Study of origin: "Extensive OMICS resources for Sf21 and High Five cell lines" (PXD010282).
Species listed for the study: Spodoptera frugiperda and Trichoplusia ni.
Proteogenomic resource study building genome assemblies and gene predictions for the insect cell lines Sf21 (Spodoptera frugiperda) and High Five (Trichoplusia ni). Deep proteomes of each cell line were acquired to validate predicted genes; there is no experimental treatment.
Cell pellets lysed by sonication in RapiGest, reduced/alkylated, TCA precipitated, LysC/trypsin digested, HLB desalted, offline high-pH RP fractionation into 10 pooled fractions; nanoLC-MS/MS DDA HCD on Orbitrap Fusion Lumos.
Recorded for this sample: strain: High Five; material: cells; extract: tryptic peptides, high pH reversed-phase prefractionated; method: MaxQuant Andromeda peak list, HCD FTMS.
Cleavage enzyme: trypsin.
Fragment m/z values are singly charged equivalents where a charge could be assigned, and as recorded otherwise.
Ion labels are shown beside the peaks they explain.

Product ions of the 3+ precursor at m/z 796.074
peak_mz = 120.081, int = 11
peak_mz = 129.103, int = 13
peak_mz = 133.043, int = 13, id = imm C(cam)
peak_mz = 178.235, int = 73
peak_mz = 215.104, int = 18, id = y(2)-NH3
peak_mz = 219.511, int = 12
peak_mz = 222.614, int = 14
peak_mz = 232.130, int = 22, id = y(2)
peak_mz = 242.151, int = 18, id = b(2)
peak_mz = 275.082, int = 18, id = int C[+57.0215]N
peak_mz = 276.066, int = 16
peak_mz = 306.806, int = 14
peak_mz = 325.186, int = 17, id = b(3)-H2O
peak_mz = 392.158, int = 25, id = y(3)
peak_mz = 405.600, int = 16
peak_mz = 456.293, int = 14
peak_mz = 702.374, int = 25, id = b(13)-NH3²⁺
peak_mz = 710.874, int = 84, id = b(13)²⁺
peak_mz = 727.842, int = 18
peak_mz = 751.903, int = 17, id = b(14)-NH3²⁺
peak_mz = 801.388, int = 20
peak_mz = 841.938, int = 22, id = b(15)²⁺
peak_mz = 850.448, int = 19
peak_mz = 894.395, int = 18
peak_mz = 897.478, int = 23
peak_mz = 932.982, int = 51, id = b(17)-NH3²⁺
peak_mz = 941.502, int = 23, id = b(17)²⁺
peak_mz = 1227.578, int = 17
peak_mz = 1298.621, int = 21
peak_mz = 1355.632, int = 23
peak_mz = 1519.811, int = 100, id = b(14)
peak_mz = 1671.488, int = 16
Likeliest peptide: QLTLKPTGDSHLEVYQAIC[+57.0215]NV (0.90)
Modified residues: carbamidomethylation on C19
Elemental formula: C104H168N28O34S
Monoisotopic mass: 2385.1998 Da
Share of listed intensity explained: 56%
Bond coverage: 7 of 20
Species: Trichoplusia ni